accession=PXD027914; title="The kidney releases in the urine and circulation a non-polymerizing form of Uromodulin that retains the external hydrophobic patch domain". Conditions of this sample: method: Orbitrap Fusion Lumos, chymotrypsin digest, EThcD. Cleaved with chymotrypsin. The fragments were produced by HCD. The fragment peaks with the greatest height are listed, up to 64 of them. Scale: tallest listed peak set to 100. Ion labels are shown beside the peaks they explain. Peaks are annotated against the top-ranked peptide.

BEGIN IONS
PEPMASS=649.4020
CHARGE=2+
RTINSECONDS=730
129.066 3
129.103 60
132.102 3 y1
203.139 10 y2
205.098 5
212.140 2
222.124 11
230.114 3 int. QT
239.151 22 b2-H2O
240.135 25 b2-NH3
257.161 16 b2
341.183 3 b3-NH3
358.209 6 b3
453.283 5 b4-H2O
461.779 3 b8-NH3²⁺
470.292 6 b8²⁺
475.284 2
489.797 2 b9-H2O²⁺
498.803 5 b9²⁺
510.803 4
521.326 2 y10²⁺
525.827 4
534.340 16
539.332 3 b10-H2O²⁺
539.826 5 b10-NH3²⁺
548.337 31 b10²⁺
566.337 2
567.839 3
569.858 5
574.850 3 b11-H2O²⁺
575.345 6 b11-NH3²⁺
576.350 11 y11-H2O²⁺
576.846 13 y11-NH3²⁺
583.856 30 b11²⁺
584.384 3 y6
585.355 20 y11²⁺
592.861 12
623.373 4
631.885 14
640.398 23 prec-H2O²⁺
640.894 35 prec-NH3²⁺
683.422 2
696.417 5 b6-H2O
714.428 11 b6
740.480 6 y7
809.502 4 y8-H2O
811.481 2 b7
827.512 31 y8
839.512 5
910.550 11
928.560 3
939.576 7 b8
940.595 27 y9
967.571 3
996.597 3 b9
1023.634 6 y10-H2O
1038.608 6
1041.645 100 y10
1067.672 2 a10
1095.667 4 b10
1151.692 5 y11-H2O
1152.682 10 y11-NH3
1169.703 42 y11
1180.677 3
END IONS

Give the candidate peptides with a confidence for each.
KQTISRPKGVAL
Match confidence: confident
Next best: none found